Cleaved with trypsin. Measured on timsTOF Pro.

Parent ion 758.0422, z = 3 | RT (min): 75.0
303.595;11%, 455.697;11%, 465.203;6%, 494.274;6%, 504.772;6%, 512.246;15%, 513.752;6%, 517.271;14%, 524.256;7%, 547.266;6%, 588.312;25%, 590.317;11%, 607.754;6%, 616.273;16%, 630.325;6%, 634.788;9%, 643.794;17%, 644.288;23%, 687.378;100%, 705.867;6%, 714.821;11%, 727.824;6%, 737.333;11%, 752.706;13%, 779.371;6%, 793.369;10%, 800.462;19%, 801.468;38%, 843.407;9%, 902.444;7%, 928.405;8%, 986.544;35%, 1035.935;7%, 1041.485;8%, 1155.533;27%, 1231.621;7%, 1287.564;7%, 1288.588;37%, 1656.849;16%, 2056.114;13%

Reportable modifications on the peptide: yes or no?
Negative.

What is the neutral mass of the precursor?
2271.105 Da, obtained as 3 × (m/z − 1.00728).

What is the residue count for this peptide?
It contains 19 residues.

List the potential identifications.
RDESQPNTLNMWIVADNLR
Confidence: 99%
Next best: none found

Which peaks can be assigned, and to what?
y4+ (517.271), y5+ +A (588.312), y6+ +V (687.378), y7+ +I (800.462), y8+ +W (986.544), y10+ +NM (1231.621), y14+ (1656.849), b5+ (616.273), b8+ +PNT (928.405), b9+ +L (1041.485), b10+ +N (1155.533), b11++ +M (643.794), b13++ +WI (793.369), b8-H2O++ (455.697), b9-H2O++ (512.246), b11-H2O++ (634.788), b12-H2O++ (727.824)

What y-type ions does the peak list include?
y4, y5, y6, y7, y8, y10 and y14.

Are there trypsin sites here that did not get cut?
Yes; the enzyme missed 1, after R1.